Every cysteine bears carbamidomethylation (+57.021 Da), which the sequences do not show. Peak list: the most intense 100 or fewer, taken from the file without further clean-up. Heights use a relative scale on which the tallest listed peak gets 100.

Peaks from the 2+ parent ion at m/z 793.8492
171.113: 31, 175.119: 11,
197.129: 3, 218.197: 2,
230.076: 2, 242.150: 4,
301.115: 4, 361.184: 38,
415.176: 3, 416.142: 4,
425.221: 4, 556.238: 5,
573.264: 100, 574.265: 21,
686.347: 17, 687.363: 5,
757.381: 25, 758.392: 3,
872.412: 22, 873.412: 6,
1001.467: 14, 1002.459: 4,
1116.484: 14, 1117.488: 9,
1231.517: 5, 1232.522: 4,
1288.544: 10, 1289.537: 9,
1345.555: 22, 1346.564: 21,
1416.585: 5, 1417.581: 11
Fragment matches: b(2) (171.11), y(1) (175.12), int. GGD (230.08), b(3) (242.15), int. AGGD (301.12), y(3) (361.18), y(5)-NH3 (556.24), y(5) (573.26), y(5) M+1 (574.27), y(6) (686.35), y(7) (757.38), y(8) (872.41), y(8) M+1 (873.41), y(9) (1001.47), y(10) (1116.48), y(10) M+1 (1117.49), y(11) (1231.52), y(11) M+1 (1232.52), y(12) (1288.54), y(12) M+1 (1289.54), y(13) (1345.56), y(13) M+1 (1346.56), y(14) (1416.59)
Possible sequences: {"GLAGGDDEDALPDGER": 0.99}
Mods: none; Mass error: -1.1 ppm; Explained intensity: 91%; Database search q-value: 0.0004

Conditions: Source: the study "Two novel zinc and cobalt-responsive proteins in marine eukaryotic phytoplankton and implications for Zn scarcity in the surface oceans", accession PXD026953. Sample details: organism: Thalassiosira pseudonana; strain: CCMP1335; material: whole cells; treatment: cobalt added (no zinc); time: log phase; medium: EDTA-buffered trace metal seawater medium. The peptides result from digestion with trypsin. Acquisition was done on Q Exactive.